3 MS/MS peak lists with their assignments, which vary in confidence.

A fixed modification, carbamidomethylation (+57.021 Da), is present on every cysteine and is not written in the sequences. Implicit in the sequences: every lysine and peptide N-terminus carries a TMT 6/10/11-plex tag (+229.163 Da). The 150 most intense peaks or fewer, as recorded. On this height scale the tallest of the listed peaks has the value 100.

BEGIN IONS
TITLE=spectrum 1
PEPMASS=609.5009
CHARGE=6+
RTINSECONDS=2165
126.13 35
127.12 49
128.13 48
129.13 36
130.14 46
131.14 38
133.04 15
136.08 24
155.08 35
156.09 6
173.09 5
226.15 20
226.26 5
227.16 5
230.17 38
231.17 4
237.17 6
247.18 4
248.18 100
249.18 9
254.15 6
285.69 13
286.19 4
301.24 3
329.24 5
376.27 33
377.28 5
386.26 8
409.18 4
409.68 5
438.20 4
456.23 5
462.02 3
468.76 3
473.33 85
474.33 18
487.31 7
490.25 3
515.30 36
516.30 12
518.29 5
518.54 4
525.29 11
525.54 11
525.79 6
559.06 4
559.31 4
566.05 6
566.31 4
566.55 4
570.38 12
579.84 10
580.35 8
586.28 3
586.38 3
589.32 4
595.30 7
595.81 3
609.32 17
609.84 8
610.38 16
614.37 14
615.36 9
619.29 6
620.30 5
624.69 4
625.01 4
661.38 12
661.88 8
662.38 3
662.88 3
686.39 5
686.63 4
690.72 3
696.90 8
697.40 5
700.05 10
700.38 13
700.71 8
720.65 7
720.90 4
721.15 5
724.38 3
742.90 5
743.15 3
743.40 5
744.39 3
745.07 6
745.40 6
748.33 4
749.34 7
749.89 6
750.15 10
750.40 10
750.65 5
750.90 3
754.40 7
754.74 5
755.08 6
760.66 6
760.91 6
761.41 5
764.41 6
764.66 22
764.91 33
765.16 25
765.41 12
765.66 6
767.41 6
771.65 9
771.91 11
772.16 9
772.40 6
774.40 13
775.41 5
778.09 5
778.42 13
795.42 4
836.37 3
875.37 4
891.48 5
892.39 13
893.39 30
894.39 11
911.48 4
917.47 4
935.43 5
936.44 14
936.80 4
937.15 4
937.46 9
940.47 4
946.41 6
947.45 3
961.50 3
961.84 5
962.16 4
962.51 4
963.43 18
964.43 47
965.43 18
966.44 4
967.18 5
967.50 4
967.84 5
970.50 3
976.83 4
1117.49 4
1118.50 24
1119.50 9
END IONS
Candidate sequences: not identified

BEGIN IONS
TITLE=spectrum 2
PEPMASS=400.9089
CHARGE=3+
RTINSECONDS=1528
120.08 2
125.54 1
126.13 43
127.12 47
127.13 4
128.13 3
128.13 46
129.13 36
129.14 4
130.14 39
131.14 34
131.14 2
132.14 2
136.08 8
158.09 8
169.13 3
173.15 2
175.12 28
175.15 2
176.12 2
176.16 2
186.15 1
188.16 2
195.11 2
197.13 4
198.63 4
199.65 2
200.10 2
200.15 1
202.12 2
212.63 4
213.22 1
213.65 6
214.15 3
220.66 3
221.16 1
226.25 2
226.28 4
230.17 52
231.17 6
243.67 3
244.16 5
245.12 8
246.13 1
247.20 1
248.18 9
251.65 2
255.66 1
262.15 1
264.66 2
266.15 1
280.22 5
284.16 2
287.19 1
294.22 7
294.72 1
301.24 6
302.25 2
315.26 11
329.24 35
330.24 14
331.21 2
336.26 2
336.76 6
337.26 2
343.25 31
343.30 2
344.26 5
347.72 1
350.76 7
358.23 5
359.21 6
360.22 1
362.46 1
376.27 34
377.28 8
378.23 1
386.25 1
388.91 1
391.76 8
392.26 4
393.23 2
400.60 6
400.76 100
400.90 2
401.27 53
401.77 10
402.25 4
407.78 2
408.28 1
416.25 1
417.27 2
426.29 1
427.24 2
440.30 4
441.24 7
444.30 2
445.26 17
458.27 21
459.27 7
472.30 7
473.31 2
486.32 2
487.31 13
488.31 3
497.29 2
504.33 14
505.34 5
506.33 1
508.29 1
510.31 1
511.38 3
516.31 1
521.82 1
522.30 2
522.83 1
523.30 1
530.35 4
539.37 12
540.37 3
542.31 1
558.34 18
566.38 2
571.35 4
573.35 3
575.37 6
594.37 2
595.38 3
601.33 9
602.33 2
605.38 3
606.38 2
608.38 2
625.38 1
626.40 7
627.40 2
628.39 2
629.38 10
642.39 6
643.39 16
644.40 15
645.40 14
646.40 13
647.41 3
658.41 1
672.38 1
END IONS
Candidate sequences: no reliable match

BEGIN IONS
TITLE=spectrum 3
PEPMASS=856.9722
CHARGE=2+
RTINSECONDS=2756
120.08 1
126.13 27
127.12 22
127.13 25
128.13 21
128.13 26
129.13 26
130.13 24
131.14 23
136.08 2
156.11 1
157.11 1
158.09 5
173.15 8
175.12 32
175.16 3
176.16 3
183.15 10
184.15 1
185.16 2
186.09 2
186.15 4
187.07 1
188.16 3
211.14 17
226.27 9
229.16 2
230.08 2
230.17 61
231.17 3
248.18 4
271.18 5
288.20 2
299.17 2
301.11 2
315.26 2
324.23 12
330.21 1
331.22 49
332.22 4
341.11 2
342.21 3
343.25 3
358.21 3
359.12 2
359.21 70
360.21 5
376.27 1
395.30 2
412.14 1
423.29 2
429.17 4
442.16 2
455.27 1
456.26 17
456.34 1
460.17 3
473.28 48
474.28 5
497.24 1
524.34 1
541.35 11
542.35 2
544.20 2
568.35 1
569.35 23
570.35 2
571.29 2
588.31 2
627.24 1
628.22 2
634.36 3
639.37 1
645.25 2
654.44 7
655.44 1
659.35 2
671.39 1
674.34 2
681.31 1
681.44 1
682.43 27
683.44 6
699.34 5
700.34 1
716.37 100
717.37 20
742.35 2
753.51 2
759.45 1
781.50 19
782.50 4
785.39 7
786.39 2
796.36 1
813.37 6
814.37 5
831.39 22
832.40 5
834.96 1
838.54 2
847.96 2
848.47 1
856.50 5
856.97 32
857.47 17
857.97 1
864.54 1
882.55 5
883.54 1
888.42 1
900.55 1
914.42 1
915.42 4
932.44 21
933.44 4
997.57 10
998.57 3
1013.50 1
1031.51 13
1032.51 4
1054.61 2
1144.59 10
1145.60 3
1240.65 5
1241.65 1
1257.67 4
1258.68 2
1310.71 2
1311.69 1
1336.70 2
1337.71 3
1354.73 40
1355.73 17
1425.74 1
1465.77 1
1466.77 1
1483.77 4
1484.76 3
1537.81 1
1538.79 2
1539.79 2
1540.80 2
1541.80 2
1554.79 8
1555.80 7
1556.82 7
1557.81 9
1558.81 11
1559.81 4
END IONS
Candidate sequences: unassigned

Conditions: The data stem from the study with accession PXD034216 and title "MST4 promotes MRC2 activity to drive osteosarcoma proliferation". In terms of species, the sample is from Homo sapiens. Sample conditions: strain: SaOS-2; material: osteosarcoma cells; tmt mix: MST4 overexpression and empty vector control, three replicates each. Proteins were digested with trypsin. Precursors were fragmented using HCD; instrument: Orbitrap Fusion.